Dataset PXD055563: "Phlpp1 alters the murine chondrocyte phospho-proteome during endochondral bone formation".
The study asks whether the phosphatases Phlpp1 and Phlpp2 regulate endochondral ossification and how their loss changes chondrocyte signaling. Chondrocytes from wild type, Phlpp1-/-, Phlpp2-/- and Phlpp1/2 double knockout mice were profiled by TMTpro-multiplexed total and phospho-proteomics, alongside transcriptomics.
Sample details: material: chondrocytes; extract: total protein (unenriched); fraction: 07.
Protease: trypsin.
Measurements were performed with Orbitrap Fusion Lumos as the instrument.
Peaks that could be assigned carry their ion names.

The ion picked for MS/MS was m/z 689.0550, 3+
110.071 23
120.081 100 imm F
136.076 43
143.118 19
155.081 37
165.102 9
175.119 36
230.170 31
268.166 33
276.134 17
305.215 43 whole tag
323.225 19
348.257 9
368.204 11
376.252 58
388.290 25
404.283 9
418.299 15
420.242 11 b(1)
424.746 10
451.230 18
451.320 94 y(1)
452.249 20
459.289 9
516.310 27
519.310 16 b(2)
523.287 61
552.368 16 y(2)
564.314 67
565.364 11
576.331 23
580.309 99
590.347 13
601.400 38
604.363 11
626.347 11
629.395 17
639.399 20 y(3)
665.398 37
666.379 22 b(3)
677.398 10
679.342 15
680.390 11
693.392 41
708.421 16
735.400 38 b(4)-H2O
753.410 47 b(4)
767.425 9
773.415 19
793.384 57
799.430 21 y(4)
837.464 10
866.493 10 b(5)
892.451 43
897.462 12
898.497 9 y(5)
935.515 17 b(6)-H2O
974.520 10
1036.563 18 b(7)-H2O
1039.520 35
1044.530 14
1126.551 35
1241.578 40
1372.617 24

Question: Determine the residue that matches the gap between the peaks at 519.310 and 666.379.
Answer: Gap of 147.069 observed, consistent with residue mass 147.068 for phenylalanine (F).

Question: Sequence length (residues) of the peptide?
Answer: The peptide is 13 residues long.

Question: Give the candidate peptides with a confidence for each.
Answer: (tmtpro)-DVFSISTLVC(cam)STK(tmtpro)
Confidence in the match: 0.99

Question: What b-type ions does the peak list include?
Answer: b1, b2, b3, b4 and b5.

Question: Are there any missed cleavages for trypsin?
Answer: Zero missed sites.

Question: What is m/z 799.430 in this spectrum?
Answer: m/z: 799.430 | Ion: y(4) | Description: the last 4 residues (CSTK), charge 1+